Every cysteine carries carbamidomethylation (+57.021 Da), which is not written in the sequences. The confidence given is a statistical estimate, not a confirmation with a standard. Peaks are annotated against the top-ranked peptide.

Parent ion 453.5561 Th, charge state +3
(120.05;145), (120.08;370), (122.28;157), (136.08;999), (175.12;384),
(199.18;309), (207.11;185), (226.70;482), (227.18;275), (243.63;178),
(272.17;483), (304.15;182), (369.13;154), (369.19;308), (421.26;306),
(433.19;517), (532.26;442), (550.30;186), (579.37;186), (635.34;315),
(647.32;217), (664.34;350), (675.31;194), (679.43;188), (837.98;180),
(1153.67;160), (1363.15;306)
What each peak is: 175.12: y1, 421.26: y3, 550.30: y4, 664.34: y5, 304.15: b2, 433.19: b3, 532.26: b4, 647.32: y5-NH3, 120.08: F immonium, 136.08: Y immonium
Call: RM[+15.9949]EVYNEFVR - 99%
PTMs: oxidation on M2
Calculated mass: 1357.6449 Da
Explained intensity: 48%
Bond coverage: 7 of 9
Protein's organism: Homo sapiens

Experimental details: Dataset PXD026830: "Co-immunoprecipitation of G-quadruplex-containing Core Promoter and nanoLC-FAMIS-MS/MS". The sample material stems from Homo sapiens. Sample details: strain: HEK293T; material: nuclear extract; extract: pull-down with biotinylated G4-containing core promoter DNA; treatment: TMPyP4; dose: 20 µM. Enzymatic digestion was performed using trypsin. Instrument and fragmentation method: Orbitrap Exploris 480, HCD.